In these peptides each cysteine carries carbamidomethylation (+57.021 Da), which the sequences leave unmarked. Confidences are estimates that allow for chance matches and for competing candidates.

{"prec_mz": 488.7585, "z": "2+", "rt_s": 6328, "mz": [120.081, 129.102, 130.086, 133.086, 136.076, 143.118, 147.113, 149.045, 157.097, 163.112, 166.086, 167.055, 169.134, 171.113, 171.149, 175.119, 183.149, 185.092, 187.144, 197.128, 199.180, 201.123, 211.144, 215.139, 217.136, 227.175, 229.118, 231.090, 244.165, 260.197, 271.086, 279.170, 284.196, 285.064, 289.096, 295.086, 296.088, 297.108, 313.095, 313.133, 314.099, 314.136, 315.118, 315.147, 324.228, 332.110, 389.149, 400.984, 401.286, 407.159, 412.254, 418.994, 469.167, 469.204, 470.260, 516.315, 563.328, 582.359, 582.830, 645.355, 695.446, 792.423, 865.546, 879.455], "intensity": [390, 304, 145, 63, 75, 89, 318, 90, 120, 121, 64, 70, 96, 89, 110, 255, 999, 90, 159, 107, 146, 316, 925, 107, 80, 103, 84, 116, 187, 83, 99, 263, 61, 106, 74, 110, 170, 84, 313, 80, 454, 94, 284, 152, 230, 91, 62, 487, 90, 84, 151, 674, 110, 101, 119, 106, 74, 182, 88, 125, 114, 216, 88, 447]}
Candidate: PSFEDLLR
Conf.: 0.95
Elemental formula: C44H69N11O14
Theoretical neutral mass: 975.5025 Da
Bond coverage: 6 of 7
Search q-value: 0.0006
Protein match: Tyrosine-protein kinase Tec (TEC, P42680)
Species: Homo sapiens
Stretches of unproven order: none
Peak identities: 175.119 -> y(1), 401.286 -> y(3), 516.315 -> y(4), 645.355 -> y(5), 792.423 -> y(6), 879.455 -> y(7), 185.092 -> b(2), 157.097 -> a(2), 120.081 -> F immonium

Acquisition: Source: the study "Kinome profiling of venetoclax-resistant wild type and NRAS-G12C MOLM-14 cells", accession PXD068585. Source organism: Homo sapiens. The sample was digested using trypsin. The fragmentation method was HCD, and the measurements were made on Q Exactive HF.